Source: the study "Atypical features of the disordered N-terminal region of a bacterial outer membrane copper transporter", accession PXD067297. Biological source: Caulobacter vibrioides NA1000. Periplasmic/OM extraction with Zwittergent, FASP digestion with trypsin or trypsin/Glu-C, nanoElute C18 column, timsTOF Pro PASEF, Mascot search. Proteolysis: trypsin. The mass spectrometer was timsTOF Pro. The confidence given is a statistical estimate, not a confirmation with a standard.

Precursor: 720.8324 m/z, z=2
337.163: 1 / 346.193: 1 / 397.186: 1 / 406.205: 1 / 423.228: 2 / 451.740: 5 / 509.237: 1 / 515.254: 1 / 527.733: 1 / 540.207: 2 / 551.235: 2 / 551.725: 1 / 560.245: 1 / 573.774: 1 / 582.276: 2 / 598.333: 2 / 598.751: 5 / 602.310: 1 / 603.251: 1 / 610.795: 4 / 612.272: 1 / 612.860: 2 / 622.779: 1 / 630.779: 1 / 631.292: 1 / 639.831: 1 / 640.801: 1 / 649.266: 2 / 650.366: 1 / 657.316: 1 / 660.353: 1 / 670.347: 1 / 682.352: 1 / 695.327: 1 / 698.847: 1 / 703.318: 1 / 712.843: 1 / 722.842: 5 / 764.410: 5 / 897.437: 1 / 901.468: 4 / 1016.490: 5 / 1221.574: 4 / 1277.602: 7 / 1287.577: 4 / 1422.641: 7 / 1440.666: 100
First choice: YGGFDHNVQTFR - high, 99%
Molecular formula: C65H89N19O19
Calculated mass: 1439.6582 Da
Cleavages seen: 9 of 11
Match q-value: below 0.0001
Protein match: Deoxyguanosinetriphosphate triphosphohydrolase-like protein (CCNA_02087, B8GX62)
Neutral mass: 1439.650 Da
Termini: one end was not made by the enzyme
Ions assigned: y3-NH3 406.205 | y3 423.228 | b5 540.207 | b10-H2O^2 551.235 | b10-NH3^2 551.725 | b10^2 560.245 | y9-NH3^2 573.774 | y9^2 582.276 | y10^2 610.795 | y5 650.366 | y6 764.410 | y7 901.468 | y8 1016.490 | y11 1277.602 | p 1440.666